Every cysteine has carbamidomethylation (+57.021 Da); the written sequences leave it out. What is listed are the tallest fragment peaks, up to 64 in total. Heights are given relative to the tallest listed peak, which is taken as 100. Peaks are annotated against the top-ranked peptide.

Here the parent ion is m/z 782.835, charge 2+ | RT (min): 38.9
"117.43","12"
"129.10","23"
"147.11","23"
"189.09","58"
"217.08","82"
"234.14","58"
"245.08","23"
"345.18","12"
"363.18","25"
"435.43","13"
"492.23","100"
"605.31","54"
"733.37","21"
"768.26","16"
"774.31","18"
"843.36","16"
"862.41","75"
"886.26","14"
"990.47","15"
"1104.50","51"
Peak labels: 147.11 [y1], 234.14 [y2], 363.18 [y3], 492.23 [y4], 605.31 [y5], 733.37 [y6], 862.41 [y7], 990.47 [y8], 1104.50 [y9], 217.08 [b2], 129.10 [y1-H2O], 345.18 [y3-H2O], 189.09 [a2], 774.31 [precursor-NH3²⁺], 245.08 [int EN[Deamidated]]
Call: SEN[Deamidated]ENQEQIEESK
How sure: highly likely, 95%
Also possible: none found
Modifications: deamidation on N3
Chemical formula: C61H97N17O31
Monoisotopic mass: 1563.6536 Da
Matched intensity: 90%
Backbone bonds with an ion: 10 of 12
Protein match: Protein disulfide-isomerase TMX3 (TMX3, Q96JJ7)
Residues whose order the peaks leave open: S1-E2, N3-E4

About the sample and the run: Sample organism: Homo sapiens. Sample conditions: material: colorectal tissue, microdissected cells (FFPE); clinical group: cancer. The digesting enzyme was trypsin. Ions fragmented via HCD.